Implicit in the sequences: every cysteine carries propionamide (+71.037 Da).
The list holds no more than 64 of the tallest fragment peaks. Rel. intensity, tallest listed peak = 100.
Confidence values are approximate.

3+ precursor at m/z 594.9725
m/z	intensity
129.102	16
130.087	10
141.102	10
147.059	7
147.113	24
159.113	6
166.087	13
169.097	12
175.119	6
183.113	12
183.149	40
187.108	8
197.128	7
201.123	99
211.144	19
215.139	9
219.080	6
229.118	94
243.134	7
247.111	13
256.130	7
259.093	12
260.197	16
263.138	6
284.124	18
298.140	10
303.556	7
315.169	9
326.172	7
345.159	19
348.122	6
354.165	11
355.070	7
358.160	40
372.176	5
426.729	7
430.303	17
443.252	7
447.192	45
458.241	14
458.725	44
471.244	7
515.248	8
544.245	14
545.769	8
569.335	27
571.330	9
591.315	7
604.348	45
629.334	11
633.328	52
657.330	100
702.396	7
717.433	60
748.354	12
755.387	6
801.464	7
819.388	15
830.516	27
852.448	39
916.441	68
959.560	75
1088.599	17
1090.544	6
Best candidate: VM[+15.9949]AEPIPLPADPM[+15.9949]ELK [firm, 99%]
Formula: C79H131N17O25S2
Monoisotopic mass: 1781.8943 Da
Precursor mass error: +0.7 ppm
Intensity explained: 40%
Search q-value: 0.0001
Protein match: SURF1-like protein (SURF1, A0AAA9TQL6)
Residues: 105-120
Identified fragments: y1-H2O at 129.102, y1-NH3 at 130.087, y1 at 147.113, b2-CH4SO at 183.113, b2 at 247.111, y2 at 260.197, int. PAD at 284.124, int. AEP at 298.140, int. M[+15.9949]AE at 348.122, y8-CH4SO++ at 426.729, b4 at 447.192, y8++ at 458.725, b5 at 544.245, int. PLPADP at 591.315, a6 at 629.334, y5 at 633.328, b6 at 657.330, y6 at 748.354, y7 at 819.388, y8-CH4SO at 852.448, y8 at 916.441

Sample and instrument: Source organism: Bos taurus. Recorded for this sample: strain: German Holstein; material: kidney cortex and medulla; medium: total mixed ration, 15% crude protein. Proteins were proteolysed with trypsin. Tandem mass spectra were obtained on Q Exactive HF.